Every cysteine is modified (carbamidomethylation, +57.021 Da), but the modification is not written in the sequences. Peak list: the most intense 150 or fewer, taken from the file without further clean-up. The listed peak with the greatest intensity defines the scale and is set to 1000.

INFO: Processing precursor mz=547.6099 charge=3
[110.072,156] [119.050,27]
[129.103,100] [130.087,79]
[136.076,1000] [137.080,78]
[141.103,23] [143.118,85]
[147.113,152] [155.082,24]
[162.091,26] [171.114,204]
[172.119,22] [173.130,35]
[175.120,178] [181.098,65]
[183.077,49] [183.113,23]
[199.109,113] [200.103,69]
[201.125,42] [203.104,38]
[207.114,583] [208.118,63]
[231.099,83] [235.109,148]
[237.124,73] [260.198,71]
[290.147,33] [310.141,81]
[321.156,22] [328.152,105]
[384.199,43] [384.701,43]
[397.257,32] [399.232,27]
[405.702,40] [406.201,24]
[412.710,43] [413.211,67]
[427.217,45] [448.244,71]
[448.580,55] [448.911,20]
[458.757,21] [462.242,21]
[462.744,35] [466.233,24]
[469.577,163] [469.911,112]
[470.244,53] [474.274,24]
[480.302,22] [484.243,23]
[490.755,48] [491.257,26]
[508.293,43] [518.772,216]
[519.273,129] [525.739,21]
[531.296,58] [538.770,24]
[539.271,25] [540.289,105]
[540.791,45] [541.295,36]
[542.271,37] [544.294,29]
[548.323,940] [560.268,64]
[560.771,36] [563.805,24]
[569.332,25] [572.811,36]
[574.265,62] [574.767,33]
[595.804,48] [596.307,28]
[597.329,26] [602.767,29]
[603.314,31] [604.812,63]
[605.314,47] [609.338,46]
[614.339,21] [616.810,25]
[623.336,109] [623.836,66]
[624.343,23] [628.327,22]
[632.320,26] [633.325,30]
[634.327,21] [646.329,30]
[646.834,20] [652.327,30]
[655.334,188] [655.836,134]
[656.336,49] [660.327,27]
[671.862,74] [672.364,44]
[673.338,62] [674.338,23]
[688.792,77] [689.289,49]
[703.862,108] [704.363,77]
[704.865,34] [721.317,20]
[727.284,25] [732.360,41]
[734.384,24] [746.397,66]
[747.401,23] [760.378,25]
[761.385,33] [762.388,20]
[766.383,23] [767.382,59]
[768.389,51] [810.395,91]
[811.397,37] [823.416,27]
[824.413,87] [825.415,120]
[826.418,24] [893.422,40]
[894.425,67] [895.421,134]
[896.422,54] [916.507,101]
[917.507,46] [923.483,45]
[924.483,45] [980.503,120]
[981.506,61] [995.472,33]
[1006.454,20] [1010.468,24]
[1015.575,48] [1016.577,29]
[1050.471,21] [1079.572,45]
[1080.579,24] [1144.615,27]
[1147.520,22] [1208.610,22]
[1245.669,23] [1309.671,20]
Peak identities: 110.072 H immonium; 129.103 y1-H2O; 130.087 y1-NH3; 136.076 Y immonium; 137.080 Y immonium 13C; 143.118 internal GL-CO; 147.113 y1; 171.114 internal GL; 172.119 internal GL 13C; 181.098 internal PT-H2O; 199.109 internal PT; 203.104 internal TE-CO; 207.114 a2; 208.118 a2 13C; 231.099 internal TE; 235.109 b2; 260.198 y2; 310.141 internal PTE-H2O; 328.152 internal PTE; 397.257 y3; 405.702 y6^2; 406.201 y6^2 13C; 427.217 internal PTEV; 458.757 y8-CH4SO^2; 462.242 y7^2; 469.577 y12^3; 469.911 y12^3 13C; 470.244 y12^3 13C2; 484.243 internal PTEVG; 490.755 y8^2; 491.257 y8^2 13C; 508.293 y9-CH4SO^2; 540.289 y9^2; 540.791 y9^2 13C; 541.295 y9^2 13C2; 544.294 y4; 572.811 y10-CH4SO^2; 595.804 y10-H2O^2; 596.307 y10-H2O^2 13C; 597.329 internal PTEVGL; 604.812 y10^2; 605.314 y10^2 13C; 609.338 y5-CH4SO; 623.336 y11-CH4SO^2; 623.836 y11-CH4SO^2 13C; 624.343 y11-CH4SO^2 13C2; 646.329 y11-H2O^2; 646.834 y11-H2O^2 13C; 655.334 y11^2; 655.836 y11^2 13C; 656.336 y11^2 13C2; 671.862 y12-CH4SO^2; 672.364 y12-CH4SO^2 13C; 673.338 y5; 674.338 y5 13C; 703.862 y12^2; 704.363 y12^2 13C; 704.865 y12^2 13C2; 746.397 y6-CH4SO; 747.401 y6-CH4SO 13C; 810.395 y6; 811.397 y6 13C; 916.507 y8-CH4SO; 917.507 y8-CH4SO 13C; 923.483 y7; 924.483 y7 13C; 980.503 y8; 981.506 y8 13C; 1015.575 y9-CH4SO; 1016.577 y9-CH4SO 13C; 1079.572 y9; 1080.579 y9 13C; 1144.615 y10-CH4SO; 1208.610 y10; 1245.669 y11-CH4SO; 1309.671 y11
Candidate: YAPTEVGLHEM(ox)HIK 99%
Calculated mass: 1639.8028 Da | Mass error: +3.1 ppm

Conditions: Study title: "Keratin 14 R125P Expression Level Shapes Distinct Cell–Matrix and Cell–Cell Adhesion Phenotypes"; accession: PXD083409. The biological material was derived from Homo sapiens. The peptides result from digestion with trypsin. The peptides were measured on Q Exactive HF.